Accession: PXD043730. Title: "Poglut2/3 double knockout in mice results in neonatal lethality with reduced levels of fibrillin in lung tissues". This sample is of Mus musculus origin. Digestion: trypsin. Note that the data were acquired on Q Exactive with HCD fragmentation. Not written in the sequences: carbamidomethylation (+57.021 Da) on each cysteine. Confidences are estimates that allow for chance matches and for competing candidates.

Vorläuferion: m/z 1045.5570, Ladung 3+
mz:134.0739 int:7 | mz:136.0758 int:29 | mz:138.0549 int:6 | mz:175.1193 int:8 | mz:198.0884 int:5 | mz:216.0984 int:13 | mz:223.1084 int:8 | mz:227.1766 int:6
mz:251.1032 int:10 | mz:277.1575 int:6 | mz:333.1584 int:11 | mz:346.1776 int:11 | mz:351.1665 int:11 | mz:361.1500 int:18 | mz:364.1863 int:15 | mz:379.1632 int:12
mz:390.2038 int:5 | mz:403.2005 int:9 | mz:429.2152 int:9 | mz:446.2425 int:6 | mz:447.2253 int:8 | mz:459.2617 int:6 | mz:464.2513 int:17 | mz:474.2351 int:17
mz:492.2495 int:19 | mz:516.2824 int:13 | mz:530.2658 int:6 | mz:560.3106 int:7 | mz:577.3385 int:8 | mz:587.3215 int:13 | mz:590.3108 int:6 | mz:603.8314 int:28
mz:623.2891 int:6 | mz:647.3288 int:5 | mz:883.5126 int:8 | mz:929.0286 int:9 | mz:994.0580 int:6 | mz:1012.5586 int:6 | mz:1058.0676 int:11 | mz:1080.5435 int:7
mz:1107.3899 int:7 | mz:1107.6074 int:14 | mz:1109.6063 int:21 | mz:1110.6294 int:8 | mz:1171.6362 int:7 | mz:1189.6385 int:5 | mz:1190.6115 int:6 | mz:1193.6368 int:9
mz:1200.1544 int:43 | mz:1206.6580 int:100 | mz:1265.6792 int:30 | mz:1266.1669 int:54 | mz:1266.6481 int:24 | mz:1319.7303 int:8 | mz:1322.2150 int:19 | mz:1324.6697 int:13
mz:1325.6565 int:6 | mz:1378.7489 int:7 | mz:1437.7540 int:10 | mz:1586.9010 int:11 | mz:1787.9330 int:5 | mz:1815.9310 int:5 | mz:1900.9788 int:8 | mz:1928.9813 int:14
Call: GASYLLMGQVEENRGPILPPESFVVLYR
Estimated probability: 0.99
Other possibilities: n/a
Modified residues: none; Formula: C143H224N36O41S; Monoisotopic mass: 3133.6270 Da; Error: +7.1 ppm; Bond coverage: 16 of 27; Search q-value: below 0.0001; Protein match: Procollagen C-endopeptidase enhancer 1 (Pcolce, Q61398); Residues: 418-445; Organism: Mus musculus; Stretches of unproven order: G1-S3, N13-R14, G15-I17, S22-Y27
Marked peaks: {"y1": 175.1193, "y7": 883.5126, "y8": 1012.5586, "y9": 1109.6063, "y10": 1206.6580, "y10^2": 603.8314, "y11": 1319.7303, "y14": 1586.9010, "y16^2": 929.0286, "y18^2": 1058.0676, "y19^2": 1107.6074, "y20^2": 1171.6362, "y21^2": 1200.1544, "y22^2": 1265.6792, "y23^2": 1322.2150, "y24^2": 1378.7489, "b3": 216.0984, "b4": 379.1632, "b5": 492.2495, "b17": 1815.9310, "b18": 1928.9813, "y10-NH3": 1189.6385, "b3-H2O": 198.0884, "b4-H2O": 361.1500, "b5-H2O": 474.2351, "b6-H2O": 587.3215, "a4": 351.1665, "a5": 464.2513, "a17": 1787.9330, "int SY-CO": 223.1084, "int LL": 227.1766, "int SY": 251.1032, "int YL": 277.1575, "int SYL-H2O": 346.1776, "int SYL": 364.1863, "immonium Y": 136.0758}